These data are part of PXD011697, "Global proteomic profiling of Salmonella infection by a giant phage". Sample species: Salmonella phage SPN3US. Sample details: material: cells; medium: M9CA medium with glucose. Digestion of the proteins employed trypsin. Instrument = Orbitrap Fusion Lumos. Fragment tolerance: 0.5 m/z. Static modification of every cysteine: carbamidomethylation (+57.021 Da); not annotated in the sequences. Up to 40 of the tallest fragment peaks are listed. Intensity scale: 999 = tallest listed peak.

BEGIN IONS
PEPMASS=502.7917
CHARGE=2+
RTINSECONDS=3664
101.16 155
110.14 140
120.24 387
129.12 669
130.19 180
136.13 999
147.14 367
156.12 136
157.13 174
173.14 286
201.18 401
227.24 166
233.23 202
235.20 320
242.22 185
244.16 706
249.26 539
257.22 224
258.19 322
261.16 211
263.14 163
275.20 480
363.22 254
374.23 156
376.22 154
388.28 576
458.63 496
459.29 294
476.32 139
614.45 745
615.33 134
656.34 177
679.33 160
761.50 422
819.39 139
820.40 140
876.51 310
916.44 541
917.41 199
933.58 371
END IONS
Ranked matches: {"AGDFLLLQK": 0.99}
Formula: C47H77N11O13
Monoisotopic mass: 1003.5702 Da
Share of listed intensity explained: 49%
Observed mass: 1003.569 Da
Annotation:
mz,ion
101.16,a2
120.24,immonium F
129.12,b2
147.14,y1
244.16,b3
257.22,y2-H2O
258.19,y2-NH3
275.20,y2
363.22,a4
388.28,y3
476.32,a5
614.45,y5
615.33,y5+i
761.50,y6
876.51,y7
933.58,y8